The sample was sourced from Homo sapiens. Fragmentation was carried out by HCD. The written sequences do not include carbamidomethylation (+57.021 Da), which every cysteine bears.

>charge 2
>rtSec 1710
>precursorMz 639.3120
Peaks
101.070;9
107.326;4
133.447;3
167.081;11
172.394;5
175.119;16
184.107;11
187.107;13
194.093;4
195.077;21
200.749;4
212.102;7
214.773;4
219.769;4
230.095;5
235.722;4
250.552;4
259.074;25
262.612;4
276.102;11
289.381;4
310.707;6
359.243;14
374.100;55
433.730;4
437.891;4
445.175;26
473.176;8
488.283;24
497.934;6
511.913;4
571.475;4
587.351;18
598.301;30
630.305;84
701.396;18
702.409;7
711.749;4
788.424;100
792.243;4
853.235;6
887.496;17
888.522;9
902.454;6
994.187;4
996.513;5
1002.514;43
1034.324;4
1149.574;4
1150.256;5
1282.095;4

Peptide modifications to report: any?
Yes. The peptide carries the following: oxidation on M2.

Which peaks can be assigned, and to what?
y1 175.119, y3 359.243, y4 488.283, y5 587.351, y6 701.396, y7 788.424, y8 887.496, y9 1002.514, b2 276.102, b2-CH4SO 212.102, b2-NH3 259.074, b3-NH3 374.100, b4-NH3 473.176, a1 101.070, precursor-H2O²⁺ 630.305, VS internal 187.107

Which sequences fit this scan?
QM[+15.9949]DVSNVEAIR [99%]